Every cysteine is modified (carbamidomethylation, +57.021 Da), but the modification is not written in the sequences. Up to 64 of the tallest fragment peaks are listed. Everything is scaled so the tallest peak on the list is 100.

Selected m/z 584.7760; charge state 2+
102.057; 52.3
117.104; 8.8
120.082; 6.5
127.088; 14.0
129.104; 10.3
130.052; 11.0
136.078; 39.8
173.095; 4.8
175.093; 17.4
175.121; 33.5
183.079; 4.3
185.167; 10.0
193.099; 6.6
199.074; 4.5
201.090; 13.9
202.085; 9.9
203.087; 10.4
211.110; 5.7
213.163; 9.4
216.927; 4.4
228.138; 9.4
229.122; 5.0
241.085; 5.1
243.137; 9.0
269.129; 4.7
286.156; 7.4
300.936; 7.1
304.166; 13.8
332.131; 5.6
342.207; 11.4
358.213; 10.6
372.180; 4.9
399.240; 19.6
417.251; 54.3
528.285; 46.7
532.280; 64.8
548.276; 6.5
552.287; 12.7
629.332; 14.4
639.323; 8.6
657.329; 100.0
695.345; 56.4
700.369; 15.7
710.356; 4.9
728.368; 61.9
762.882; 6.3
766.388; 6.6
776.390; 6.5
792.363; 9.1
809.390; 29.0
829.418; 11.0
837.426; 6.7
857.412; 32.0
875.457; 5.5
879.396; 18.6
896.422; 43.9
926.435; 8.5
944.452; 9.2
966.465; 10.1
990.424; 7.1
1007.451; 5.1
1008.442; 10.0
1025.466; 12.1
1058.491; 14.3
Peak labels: y6 (695.345), immonium E (102.057), a2 (175.093), b2 (203.087), y1-H2O (129.104), y9 (966.465), y8 (837.426), y7 (766.388), immonium F (120.082), y5 (548.276), b3 (332.131)
Plausible peptides:
- AMEAAFSEANK (prob. 0.90)
Mods: none; Molecular formula: C49H77N13O18S; Mass error: +12.3 ppm; Matched intensity: 17%; Backbone bonds with an ion: 5 of 10; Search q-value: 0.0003; Order taken from the database: A1-M2, S7-K11
Further peaks fit a co-eluting peptide: RELEEAESNYDLER [z=3] - y1 (175.121), b2 (286.156), y2 (304.166), b3 (399.240), y3 (417.251), b4 (528.285), y4 (532.280), b5 (657.329), b6 (728.368), y6 (809.390), b7 (857.412), y7 (896.422), y8 (1025.466), b9 (1058.491)

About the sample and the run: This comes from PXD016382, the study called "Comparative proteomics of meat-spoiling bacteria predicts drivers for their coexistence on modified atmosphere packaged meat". Sample details: material: bacterial cells; medium: meat simulation medium; time: exponential growth phase. The peptides result from digestion with trypsin. The fragmentation method was HCD, and the measurements were made on Q Exactive HF-X.